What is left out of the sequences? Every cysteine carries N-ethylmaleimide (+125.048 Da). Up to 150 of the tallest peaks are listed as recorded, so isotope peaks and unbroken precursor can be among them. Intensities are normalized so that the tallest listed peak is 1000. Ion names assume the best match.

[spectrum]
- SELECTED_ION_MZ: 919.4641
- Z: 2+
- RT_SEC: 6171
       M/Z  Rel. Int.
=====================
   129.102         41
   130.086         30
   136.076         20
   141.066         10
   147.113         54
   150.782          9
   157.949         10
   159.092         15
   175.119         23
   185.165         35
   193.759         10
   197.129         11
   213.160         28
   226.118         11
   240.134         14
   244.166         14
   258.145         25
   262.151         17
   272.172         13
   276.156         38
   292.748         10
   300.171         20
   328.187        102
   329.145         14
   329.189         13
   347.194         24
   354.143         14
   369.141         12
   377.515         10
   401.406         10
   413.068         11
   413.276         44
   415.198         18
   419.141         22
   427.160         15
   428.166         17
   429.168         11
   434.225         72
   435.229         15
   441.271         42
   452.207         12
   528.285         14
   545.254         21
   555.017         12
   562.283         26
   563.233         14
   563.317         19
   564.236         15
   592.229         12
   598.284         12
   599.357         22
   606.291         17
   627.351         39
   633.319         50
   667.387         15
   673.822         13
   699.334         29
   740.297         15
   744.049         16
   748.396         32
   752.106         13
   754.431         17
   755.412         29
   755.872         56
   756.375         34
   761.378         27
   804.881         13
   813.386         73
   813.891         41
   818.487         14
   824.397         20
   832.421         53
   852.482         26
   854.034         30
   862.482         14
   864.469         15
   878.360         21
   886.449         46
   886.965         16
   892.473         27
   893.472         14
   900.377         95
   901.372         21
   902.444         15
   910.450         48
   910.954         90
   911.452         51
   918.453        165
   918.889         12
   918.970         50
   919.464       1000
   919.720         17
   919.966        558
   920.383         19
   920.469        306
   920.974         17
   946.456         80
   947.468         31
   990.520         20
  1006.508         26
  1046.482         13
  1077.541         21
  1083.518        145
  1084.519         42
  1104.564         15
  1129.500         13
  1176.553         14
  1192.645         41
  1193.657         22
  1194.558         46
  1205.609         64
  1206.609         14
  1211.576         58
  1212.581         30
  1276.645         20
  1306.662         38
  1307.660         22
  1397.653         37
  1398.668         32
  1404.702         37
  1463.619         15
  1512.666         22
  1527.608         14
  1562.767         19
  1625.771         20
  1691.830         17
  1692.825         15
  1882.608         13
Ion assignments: y1 = 147.113; y2 = 276.156; y3 = 347.194; y4 = 434.225; y5 = 562.283; y6 = 633.319; y7 = 761.378; y8 = 832.421; y9 = 946.456; y10 = 1083.518; y11 = 1211.576; y11 2+ = 606.291; y12 = 1397.653; y12 2+ = 699.334; y13 2+ = 755.872; y14 = 1625.771; y14 2+ = 813.386; b2 = 213.160; b3 = 328.187; b4 = 441.271; b5 = 627.351; b6 = 755.412; b7 = 892.473; b8 = 1006.508; b9 = 1077.541; b10 = 1205.609; b11 = 1276.645; b12 = 1404.702; b14 = 1562.767; b15 = 1691.830; y1-H2O = 129.102; y1-NH3 = 130.086; y2-H2O = 258.145; y5-NH3 = 545.254; y11-NH3 = 1194.558; y14-NH3 2+ = 804.881; a2 = 185.165; a4 = 413.276; a5 = 599.357; a7 = 864.469; prec-H2O 2+ = 910.450; prec-NH3 2+ = 910.954; prec 2+ = 919.464; int. LW = 300.171; int. DLW = 415.198; int. WQH = 452.207; imm. W = 159.092; b3 iso1 = 329.189; y4 iso1 = 435.229; y13 2+ iso1 = 756.375; y14 2+ iso1 = 813.891; b7 iso1 = 893.472; prec-NH3 2+ iso1 = 911.452; prec 2+ iso1 = 919.966; prec 2+ iso2 = 920.469; prec 2+ iso3 = 920.974; y9 iso1 = 947.468; y10 iso1 = 1084.519; b10 iso1 = 1206.609; y11 iso1 = 1212.581; y12 iso1 = 1398.668; b15 iso1 = 1692.825
Candidate: LVDLWQHNAQAQSAEK
Match probability: 0.99
Formula: C80H124N24O26
Theoretical neutral mass: 1836.9119 Da
Share of listed intensity explained: 75%
Bond coverage: 14 of 15
Protein's organism: Drosophila melanogaster
Precursor neutral mass: 1836.914 Da
Residues whose order the peaks leave open: L1-V2

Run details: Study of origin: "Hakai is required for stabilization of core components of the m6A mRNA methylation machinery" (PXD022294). The biological material was derived from Drosophila melanogaster. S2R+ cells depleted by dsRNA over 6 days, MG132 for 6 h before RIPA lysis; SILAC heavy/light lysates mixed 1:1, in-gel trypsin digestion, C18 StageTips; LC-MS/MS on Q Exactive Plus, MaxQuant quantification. The sample: strain: S2R+; material: cells; genotype: control knockdown (lacZ dsRNA). The peptides result from digestion with trypsin. How were the spectra acquired? On Q Exactive Plus, using HCD.